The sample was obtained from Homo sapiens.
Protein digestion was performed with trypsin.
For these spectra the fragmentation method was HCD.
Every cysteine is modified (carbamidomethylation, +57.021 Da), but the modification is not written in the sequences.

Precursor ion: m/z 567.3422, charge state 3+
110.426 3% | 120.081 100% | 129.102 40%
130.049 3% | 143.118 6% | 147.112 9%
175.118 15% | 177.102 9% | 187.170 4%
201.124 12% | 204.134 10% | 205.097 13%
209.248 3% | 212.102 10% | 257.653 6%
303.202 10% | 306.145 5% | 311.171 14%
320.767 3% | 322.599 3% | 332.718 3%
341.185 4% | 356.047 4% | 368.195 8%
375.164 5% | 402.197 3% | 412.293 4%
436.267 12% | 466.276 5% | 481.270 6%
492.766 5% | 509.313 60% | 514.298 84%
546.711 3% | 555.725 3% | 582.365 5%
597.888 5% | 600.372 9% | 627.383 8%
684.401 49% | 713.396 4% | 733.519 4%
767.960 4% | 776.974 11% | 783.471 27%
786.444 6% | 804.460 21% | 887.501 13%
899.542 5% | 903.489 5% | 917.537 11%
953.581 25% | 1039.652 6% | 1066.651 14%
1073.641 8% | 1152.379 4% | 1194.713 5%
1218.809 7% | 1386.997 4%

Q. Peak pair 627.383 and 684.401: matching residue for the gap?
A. Measured gap 57.018 versus residue mass 57.021: a match to glycine (G).

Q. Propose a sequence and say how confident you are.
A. FGTSLKIGIVGLPNVGK [99%]

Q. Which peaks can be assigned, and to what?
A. 120.08 is imm(F), 129.10 is y1-H2O, 147.11 is y1, 177.10 is a2, 201.12 is int. SL, 204.13 is y2, 205.10 is b2, 212.10 is int. PN, 257.65 is y5++, 303.20 is y3, 306.15 is b3, 311.17 is int. PNV, 368.20 is int. PNVG, 375.16 is b4-H2O, 412.29 is int. LKIG, 514.30 is y5, 597.89 is y12++, 627.38 is y6, 684.40 is y7, 767.96 is y16-H2O++, 776.97 is y16++, 783.47 is y8, 786.44 is b8-H2O, 804.46 is b8, 899.54 is b9-H2O, 917.54 is b9, 953.58 is y10, 1066.65 is y11, 1073.64 is b11

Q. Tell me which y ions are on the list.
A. y1, y2, y3, y5, y6, y7, y8, y10, y11, y12 and y16.